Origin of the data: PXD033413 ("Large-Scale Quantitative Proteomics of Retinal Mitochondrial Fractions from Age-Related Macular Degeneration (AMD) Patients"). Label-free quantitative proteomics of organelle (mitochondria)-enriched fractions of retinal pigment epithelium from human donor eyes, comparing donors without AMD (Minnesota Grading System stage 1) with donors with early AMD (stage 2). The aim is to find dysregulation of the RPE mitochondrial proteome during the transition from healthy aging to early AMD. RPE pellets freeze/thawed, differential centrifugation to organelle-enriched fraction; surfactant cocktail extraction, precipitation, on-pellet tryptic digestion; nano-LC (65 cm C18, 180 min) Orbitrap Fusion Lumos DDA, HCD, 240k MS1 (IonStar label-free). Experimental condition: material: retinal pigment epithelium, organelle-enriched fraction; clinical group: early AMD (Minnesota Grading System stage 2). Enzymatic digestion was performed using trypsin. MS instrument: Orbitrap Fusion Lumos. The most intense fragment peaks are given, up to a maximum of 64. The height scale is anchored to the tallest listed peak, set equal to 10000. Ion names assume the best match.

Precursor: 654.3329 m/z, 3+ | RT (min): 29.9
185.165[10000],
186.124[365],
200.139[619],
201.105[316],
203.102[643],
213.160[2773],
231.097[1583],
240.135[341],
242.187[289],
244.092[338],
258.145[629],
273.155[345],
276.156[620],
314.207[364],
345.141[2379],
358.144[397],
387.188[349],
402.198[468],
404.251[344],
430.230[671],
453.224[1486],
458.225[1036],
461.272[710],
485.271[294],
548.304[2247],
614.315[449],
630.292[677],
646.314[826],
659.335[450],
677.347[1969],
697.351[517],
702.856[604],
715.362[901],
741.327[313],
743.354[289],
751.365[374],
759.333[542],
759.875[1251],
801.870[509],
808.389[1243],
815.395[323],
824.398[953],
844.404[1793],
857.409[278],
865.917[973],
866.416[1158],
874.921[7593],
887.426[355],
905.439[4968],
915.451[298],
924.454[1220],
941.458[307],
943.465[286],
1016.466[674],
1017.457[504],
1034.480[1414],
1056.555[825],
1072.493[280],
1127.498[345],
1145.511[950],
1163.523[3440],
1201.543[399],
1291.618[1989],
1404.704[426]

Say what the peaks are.
185.165 [a2] | 186.124 [GK internal] | 203.102 [TE-CO internal] | 213.160 [b2] | 231.097 [TE internal] | 242.187 [LK internal] | 244.092 [EN internal] | 258.145 [y2-H2O] | 273.155 [SGK internal] | 276.156 [y2] | 314.207 [b3] | 345.141 [TEN internal] | 358.144 [EPM internal] | 387.188 [KEE internal] | 402.198 [ESGK internal] | 404.251 [y3] | 453.224 [y8(2+)] | 458.225 [TENL internal] | 461.272 [y4] | 485.271 [ENLK internal] | 548.304 [y5] | 630.292 [PMESGK internal] | 646.314 [y11(2+)] | 659.335 [y6-H2O] | 677.347 [y6] | 702.856 [y12(2+)] | 751.365 [y13-NH3(2+)] | 759.875 [y13(2+)] | 808.389 [y7] | 815.395 [y14-H2O(2+)] | 824.398 [y14(2+)] | 865.917 [y15-H2O(2+)] | 866.416 [y15-NH3(2+)] | 874.921 [y15(2+)] | 887.426 [y8-H2O] | 905.439 [y8] | 915.451 [y16-H2O(2+)] | 924.454 [y16(2+)] | 1016.466 [y9-H2O] | 1017.457 [y9-NH3] | 1034.480 [y9] | 1056.555 [b9] | 1145.511 [y10-H2O] | 1163.523 [y10] | 1291.618 [y11] | 1404.704 [y12]

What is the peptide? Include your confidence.
LVTENLKEEPMESGKEK
Certainty: 0.99

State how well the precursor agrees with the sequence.
A theoretical m/z of 654.3347 puts the error at -2.8 ppm.

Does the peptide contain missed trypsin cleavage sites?
2 left uncut: after K7 and K15.